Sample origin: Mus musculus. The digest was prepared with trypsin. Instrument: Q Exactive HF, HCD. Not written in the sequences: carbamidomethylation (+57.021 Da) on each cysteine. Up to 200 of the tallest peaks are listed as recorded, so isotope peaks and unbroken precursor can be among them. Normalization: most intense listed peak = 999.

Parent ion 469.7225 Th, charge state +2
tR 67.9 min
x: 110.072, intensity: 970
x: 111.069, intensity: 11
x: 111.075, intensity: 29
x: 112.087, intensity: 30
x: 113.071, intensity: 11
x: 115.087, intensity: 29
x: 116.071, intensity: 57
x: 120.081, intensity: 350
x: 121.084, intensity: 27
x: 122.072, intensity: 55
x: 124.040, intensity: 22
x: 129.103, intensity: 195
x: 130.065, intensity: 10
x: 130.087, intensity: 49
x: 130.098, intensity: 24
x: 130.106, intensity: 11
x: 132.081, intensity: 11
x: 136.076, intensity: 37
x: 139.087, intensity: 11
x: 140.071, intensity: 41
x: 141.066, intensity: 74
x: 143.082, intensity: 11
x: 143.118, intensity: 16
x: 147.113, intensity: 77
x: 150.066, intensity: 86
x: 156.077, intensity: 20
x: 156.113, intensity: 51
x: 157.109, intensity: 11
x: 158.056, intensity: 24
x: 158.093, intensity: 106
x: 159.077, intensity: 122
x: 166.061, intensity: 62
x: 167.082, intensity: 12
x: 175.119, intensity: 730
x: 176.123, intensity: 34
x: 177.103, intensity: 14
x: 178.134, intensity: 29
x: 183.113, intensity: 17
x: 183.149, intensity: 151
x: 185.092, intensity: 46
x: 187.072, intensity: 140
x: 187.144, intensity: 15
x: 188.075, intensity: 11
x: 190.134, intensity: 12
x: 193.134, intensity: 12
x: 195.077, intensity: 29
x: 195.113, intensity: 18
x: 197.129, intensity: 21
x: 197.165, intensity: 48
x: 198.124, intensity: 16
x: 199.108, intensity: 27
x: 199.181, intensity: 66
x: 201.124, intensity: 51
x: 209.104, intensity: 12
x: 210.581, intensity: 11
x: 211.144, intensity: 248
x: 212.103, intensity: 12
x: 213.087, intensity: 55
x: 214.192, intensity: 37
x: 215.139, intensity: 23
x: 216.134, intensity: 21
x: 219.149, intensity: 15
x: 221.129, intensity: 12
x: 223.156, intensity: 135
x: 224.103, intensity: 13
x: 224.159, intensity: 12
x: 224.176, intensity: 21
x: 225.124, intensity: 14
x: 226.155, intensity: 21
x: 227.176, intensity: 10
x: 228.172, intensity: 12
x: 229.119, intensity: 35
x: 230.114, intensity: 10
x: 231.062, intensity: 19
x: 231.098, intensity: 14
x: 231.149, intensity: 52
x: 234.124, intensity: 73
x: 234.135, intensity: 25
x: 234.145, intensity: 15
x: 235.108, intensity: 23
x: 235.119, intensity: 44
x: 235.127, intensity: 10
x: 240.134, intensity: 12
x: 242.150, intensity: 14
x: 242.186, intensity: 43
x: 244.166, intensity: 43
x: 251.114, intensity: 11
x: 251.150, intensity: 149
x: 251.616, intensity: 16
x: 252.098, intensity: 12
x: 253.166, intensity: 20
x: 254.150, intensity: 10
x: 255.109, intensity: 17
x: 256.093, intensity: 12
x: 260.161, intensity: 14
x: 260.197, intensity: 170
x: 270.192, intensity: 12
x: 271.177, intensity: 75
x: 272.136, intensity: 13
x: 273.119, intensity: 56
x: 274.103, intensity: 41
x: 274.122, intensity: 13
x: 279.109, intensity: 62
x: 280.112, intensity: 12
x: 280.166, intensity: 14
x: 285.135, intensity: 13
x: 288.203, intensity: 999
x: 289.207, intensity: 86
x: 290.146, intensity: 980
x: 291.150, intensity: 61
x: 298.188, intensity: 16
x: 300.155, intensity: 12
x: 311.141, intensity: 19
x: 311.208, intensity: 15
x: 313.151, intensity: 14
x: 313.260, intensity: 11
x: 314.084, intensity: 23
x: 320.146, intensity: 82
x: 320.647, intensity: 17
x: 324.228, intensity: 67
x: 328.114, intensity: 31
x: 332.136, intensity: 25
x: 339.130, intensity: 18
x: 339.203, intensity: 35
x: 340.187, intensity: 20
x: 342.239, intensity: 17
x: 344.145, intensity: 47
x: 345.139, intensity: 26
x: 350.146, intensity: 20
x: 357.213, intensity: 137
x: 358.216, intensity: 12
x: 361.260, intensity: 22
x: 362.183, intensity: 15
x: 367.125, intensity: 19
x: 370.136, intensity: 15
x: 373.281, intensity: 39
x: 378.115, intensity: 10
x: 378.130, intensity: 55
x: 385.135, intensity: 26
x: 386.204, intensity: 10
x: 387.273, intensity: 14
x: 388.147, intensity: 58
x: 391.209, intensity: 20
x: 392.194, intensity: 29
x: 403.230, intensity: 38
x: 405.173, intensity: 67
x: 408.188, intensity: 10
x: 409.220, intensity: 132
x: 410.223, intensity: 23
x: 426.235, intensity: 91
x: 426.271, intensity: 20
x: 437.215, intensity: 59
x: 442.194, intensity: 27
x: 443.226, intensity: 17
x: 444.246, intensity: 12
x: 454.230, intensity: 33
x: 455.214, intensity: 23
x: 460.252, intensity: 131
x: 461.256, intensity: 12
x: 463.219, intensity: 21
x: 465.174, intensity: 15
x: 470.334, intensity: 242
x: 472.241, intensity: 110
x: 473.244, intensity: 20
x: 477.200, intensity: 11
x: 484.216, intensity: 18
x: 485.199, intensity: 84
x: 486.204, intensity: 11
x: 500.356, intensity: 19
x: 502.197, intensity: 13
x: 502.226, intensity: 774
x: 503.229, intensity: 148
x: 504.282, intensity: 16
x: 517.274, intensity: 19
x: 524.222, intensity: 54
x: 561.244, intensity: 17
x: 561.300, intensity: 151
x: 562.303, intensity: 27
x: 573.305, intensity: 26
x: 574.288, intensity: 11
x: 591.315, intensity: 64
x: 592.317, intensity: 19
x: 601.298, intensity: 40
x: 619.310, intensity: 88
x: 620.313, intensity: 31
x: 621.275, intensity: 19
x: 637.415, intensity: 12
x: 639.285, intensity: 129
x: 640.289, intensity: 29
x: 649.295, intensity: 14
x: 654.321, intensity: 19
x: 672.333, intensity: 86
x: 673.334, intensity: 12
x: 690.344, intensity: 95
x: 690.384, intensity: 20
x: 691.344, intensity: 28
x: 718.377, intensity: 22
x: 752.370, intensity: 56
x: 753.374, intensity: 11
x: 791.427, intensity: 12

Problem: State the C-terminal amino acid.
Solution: R, that is, arginine.

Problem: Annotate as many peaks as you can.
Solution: imm(H) = 110.072, imm(H) isotope = 111.075, imm(R-NH3) = 112.087, y1-H2O = 157.109, y1-NH3 = 158.093, a2 = 159.077, y1 = 175.119, y1 isotope = 176.123, int(PD-CO) = 185.092, b2 = 187.072, b2 isotope = 188.075, int(PD) = 213.087, int(LH-CO) = 223.156, int(LH-CO) isotope = 224.159, int(DD) = 231.062, int(HP) = 235.119, int(LH) = 251.150, y4++ = 251.616, y2-H2O = 272.136, y2-NH3 = 273.119, y2-NH3 isotope = 274.122, y2 = 290.146, y2 isotope = 291.150, b3 = 300.155, y5-H2O++ = 311.141, y5++ = 320.146, y5++ isotope = 320.647, int(PDD) = 328.114, int(HPD) = 350.146, y3-NH3 = 388.147, y3 = 405.173, a4 = 409.220, a4 isotope = 410.223, b4 = 437.215, int(HPDD) = 465.174, y4-H2O = 484.216, y4-NH3 = 485.199, y4-NH3 isotope = 486.204, y4 = 502.226, y4 isotope = 503.229, y5-H2O = 621.275, y5 = 639.285, y5 isotope = 640.289, b6 = 649.295, y6 = 752.370, y6 isotope = 753.374

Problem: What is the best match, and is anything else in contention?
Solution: GELHPDDR
Certainty: high

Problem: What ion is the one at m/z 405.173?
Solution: The ion observed at m/z 405.173 is y3. It represents the last 3 residues (DDR), charge 1+.

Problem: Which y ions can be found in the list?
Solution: y1, y2, y3, y4, y5 and y6.